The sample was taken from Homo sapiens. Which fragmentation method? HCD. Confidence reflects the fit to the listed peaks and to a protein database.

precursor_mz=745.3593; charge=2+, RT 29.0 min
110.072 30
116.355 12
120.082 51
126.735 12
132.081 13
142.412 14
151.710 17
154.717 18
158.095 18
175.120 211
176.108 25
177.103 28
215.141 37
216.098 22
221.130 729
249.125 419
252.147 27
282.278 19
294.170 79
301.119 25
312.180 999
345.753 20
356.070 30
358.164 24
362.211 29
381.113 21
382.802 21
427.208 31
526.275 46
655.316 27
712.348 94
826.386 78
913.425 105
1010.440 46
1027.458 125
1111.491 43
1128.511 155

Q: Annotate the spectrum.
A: 175.120 y1, 312.180 y2, 427.208 y3, 526.275 y4, 655.316 y5, 712.348 y6, 826.386 y7, 913.425 y8, 1027.458 y9, 1128.511 y10, 249.125 b2, 362.211 b3, 158.095 y1-NH3, 294.170 y2-H2O, 1010.440 y9-NH3, 1111.491 y10-NH3, 221.130 a2, 215.141 IT internal, 216.098 TN internal, 110.072 immonium H, 120.082 immonium F

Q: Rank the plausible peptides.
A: TFITNSNGEVDHR (prob. 0.99)

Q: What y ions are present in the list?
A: y1, y2, y3, y4, y5, y6, y7, y8, y9 and y10.

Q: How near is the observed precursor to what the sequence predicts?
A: +5.6 ppm, based on a calculated m/z of 745.3551.

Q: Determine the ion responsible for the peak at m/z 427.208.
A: Identity of m/z 427.208: y3 - the last 3 residues (DHR), charge 1+.

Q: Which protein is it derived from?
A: Zinc finger protein 281 (ZNF281, Q9Y2X9), residues 848 to 860.